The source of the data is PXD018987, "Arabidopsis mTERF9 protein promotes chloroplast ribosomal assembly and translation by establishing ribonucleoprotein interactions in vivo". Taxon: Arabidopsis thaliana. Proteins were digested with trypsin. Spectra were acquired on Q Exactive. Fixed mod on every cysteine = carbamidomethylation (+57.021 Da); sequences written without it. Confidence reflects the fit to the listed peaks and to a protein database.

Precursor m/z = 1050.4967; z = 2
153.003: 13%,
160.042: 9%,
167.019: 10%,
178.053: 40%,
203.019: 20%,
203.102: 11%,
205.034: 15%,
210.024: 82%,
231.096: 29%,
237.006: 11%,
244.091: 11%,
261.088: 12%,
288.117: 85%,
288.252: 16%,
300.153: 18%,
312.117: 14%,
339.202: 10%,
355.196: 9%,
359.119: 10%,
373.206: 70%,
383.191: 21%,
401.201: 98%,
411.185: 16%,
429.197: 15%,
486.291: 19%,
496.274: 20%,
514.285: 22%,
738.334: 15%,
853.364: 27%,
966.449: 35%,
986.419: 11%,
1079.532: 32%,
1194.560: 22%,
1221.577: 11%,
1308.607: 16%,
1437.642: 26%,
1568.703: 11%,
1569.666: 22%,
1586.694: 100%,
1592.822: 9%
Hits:
1. TEGLIPLQMMHDIIDNEM, 90%
Modified residues: none; Chemical formula: C89H146N22O30S3; Explained intensity: 57%; Backbone bonds with an ion: 6 of 17; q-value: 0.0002; Residues the ladder does not order: T1-E2, P6-M10, H11-I14, D15-M18
Peaks accounted for:
153.003: 13% [?],
160.042: 9% [?],
167.019: 10% [?],
178.053: 40% [?],
203.019: 20% [?],
203.102: 11% [a2],
205.034: 15% [?],
210.024: 82% [?],
231.096: 29% [b2],
237.006: 11% [?],
244.091: 11% [internal NE],
261.088: 12% [y2-H2O],
288.117: 85% [b3],
288.252: 16% [?],
300.153: 18% [internal EGL],
312.117: 14% [?],
339.202: 10% [internal PLQ],
355.196: 9% [?],
359.119: 10% [internal DNE],
373.206: 70% [a4],
383.191: 21% [b4-H2O],
401.201: 98% [b4],
411.185: 16% [?],
429.197: 15% [?],
486.291: 19% [a5],
496.274: 20% [b5-H2O],
514.285: 22% [b5],
738.334: 15% [internal PLQMMH],
853.364: 27% [?],
966.449: 35% [?],
986.419: 11% [y8],
1079.532: 32% [?],
1194.560: 22% [?],
1221.577: 11% [?],
1308.607: 16% [?],
1437.642: 26% [?],
1568.703: 11% [?],
1569.666: 22% [y13-NH3],
1586.694: 100% [y13],
1592.822: 9% [b14]